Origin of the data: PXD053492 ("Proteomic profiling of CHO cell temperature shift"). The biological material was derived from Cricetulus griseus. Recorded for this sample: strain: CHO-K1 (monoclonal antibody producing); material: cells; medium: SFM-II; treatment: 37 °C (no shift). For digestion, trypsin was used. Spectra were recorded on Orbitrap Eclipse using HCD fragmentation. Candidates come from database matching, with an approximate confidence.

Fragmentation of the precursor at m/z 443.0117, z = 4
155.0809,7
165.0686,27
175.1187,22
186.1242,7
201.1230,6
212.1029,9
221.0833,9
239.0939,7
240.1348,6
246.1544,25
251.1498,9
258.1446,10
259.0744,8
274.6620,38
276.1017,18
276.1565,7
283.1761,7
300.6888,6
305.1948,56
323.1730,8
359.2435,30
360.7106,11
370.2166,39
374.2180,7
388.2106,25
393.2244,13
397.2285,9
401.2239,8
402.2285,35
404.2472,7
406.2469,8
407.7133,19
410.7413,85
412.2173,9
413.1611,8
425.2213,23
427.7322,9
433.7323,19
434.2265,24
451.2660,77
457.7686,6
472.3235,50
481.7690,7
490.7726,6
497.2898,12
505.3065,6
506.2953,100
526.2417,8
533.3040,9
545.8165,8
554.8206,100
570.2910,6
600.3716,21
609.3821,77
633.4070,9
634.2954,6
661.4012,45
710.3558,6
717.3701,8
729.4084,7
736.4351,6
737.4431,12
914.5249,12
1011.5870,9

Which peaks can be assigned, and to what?
155.08,GP internal
186.12,GK internal
258.14,y2-H2O
274.66,b6++
276.16,y2
283.18,PGK internal
300.69,y5++
305.19,b3-H2O
323.17,PPAG internal
370.22,y10+++
404.25,y3
412.22,PGKE internal
451.27,b5
457.77,y8++
497.29,y9-H2O++
506.30,y9++
533.30,PPAGPL internal
545.82,y10-H2O++
554.82,y10++
600.37,y5
633.41,a7
661.40,b7
729.41,y6
914.52,y8
1011.59,y9

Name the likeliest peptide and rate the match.
KPPAGPLPPGKEPVKEK
Probability correct: 99%
Further peaks fit a co-eluting peptide: M[+15.9949]QHLIAR (2+), giving y1 175.12, y2 246.15, b2 276.10, b3 413.16, y4 472.32, b4 526.24, y5 609.38, y6 737.44